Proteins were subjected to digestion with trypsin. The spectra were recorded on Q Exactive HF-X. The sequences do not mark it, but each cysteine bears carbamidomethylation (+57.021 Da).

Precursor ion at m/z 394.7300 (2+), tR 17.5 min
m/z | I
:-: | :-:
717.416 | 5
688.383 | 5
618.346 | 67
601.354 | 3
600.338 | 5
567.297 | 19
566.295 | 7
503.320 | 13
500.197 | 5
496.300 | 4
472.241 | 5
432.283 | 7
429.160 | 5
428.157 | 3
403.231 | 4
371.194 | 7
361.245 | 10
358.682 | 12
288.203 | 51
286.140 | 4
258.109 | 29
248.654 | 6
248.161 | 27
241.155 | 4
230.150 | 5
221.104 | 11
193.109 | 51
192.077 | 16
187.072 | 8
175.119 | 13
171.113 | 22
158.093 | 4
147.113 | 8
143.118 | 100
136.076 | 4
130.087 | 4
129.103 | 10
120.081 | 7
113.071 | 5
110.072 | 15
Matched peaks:
* 147.113 = y1 +K
* 248.161 = y2 +T
* 361.245 = y3 +L
* 432.283 = y4 +A
* 503.320 = y5 +A
* 618.346 = y6 +D
* 717.416 = y7 +V
* 171.113 = b2 +AV
* 286.140 = b3 +D
* 129.103 = y1-H2O
* 130.087 = y1-NH3
* 230.150 = y2-H2O
* 600.338 = y6-H2O
* 143.118 = a2
* 187.072 = internal DA
* 258.109 = internal DAA
* 371.194 = internal DAAL
Top hit: AVDAALTK (prob. 99%)
Calculated monoisotopic mass: 787.4440 Da | Precursor mass error: +1.9 ppm | Bonds covered: 7 of 7 | Neutral mass: 787.445 Da | Residues whose order the peaks leave open: none